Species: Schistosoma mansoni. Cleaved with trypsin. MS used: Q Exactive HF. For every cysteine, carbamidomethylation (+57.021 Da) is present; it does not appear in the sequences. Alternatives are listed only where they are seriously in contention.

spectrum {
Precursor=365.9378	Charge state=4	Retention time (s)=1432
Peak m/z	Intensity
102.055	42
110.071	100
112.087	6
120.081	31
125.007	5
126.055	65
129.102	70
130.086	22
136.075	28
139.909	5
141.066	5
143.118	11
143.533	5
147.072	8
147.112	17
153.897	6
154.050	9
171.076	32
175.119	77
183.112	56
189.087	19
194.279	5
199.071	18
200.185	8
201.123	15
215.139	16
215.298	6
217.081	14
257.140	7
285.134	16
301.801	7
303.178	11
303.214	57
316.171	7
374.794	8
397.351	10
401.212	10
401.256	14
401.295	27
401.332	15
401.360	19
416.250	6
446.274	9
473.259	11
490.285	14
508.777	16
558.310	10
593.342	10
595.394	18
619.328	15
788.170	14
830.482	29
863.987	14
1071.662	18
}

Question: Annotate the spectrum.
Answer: [(175.119, "y1"), (303.214, "y2"), (102.055, "a1"), (830.482, "y6"), (189.087, "a2"), (199.071, "b2-H2O"), (508.777, "y8^2"), (217.081, "b2"), (473.259, "y7^2"), (558.310, "y9^2"), (112.087, "imm. R-NH3")]

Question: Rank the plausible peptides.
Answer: ESEVADLREEKR (confident)

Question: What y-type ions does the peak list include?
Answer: y1, y2, y6, y7, y8 and y9.